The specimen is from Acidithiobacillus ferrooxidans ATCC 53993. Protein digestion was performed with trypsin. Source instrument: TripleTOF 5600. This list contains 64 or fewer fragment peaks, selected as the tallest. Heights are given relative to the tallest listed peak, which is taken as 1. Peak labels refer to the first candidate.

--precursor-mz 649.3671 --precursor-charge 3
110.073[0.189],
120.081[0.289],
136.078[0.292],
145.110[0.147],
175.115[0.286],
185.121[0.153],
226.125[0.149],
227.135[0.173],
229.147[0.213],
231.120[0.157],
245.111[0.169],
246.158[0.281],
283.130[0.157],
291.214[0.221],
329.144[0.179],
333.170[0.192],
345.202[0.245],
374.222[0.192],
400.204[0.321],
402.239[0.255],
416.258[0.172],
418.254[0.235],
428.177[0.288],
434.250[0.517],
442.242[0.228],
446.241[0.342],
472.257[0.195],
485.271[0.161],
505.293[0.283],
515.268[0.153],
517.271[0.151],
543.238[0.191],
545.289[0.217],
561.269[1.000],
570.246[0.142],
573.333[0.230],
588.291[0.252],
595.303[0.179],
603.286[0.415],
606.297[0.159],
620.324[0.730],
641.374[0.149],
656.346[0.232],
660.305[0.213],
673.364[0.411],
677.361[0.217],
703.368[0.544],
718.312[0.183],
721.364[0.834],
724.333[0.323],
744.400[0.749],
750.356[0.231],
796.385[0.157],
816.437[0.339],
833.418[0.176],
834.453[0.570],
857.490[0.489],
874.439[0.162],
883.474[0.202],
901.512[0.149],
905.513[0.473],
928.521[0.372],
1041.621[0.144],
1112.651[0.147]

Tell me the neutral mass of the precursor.
With 1.00728 as the proton mass, (m/z − 1.00728) × 3 = 1945.079 Da.

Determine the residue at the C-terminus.
Residue: arginine (R).

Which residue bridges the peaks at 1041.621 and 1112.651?
Difference 71.030, in line with alanine (A) (residue mass 71.037).

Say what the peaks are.
imm F = 120.08; cleaved tag = 145.11; y2 = 246.16; b2-H2O = 345.20; y4 = 416.26; b3 = 434.25; b4 = 505.29; b5 = 620.32; y6-NH3 = 656.35; y6 = 673.36; b6-H2O = 703.37; b6 = 721.36; y7 = 744.40; b7-H2O = 816.44; b7 = 834.45; y8 = 857.49; y9 = 928.52; y10 = 1041.62; y11 = 1112.65

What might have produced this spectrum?
(itraq4)-AFAADTLALALAQEAVAR
Reliability: 0.99

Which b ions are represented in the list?
b3, b4, b5, b6 and b7.

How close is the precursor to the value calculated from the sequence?
Theory gives m/z 649.3658; the error is then +2.1 ppm.

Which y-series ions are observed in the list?
y2, y4, y6, y7, y8, y9, y10 and y11.

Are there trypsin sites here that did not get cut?
Zero.